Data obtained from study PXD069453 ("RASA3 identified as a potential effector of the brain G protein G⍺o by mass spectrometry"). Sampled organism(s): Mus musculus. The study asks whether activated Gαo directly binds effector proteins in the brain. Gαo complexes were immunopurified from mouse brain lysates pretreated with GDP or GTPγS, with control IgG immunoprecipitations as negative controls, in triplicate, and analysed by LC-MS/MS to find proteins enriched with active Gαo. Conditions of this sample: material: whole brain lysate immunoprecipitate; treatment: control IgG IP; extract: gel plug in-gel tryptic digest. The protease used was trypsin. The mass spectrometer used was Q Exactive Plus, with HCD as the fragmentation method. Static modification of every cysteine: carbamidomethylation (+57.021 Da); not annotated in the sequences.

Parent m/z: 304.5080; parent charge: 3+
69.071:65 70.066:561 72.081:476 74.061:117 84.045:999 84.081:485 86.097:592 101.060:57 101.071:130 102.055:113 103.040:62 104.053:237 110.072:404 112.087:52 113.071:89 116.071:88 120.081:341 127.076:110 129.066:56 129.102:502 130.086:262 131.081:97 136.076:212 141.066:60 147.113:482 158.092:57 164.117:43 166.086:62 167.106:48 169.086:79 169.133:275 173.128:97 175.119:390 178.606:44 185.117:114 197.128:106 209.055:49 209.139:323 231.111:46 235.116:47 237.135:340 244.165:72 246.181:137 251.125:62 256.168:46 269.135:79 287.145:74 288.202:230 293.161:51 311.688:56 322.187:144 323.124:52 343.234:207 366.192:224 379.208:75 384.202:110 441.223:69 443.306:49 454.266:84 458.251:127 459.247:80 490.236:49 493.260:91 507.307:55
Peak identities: 147.113 [y1], 74.061 [y1²⁺], 246.181 [y2], 343.234 [y3], 237.135 [b2], 384.202 [b3], 441.223 [b4], 129.102 [y1-H2O], 130.086 [y1-NH3], 454.266 [y4-NH3], 366.192 [b3-H2O], 209.139 [a2], 70.066 [P immonium], 72.081 [V immonium], 84.045 [Q-NH3 immonium], 84.081 [K-NH3 immonium], 101.071 [Q immonium], 110.072 [H immonium], 120.081 [F immonium]
Candidate peptides:
- HVFGQPVK 99%
Modified residues: none | Calculated mass: 910.5025 Da | Precursor mass error: -0.3 ppm | Explained intensity: 57% | Bonds covered: 6 of 7 | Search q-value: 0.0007 | Protein match: Coronin-1B (Coro1b, Q9WUM3) | Taxon: Mus musculus